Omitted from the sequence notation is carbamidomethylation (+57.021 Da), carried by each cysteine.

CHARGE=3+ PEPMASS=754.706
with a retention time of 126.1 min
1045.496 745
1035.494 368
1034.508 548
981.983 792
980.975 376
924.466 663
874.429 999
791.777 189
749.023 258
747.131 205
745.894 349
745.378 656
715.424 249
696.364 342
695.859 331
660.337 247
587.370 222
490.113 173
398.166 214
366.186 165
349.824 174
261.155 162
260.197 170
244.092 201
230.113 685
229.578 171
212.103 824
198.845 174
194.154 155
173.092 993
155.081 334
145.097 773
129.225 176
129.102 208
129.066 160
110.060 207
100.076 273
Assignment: ATGADVEEVATAIGM[+15.9949]DQRIGNK (probable)
Calculated monoisotopic mass: 2261.0958 Da | Taxon: Homo sapiens | Precursor neutral mass: 2261.096 Da
Ions assigned: {"y2": 261.155, "y5": 587.370, "y6": 715.424, "y9": 1034.508, "y12 2+": 660.337, "y13 2+": 695.859, "y16 2+": 874.429, "y20 2+": 1045.496, "b2": 173.092, "b3": 230.113, "y1-H2O": 129.102, "b2-H2O": 155.081, "b3-H2O": 212.103, "b5-H2O": 398.166, "a2": 145.097, "prec-NH3 3+": 749.023, "internal-GA": 129.066, "internal-DQ": 244.092, "y13 2+ isotope": 696.364}

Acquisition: The biological source of the sample is Homo sapiens. Experimental condition: method: Q Exactive, LC-MS/MS. Fragmented using HCD.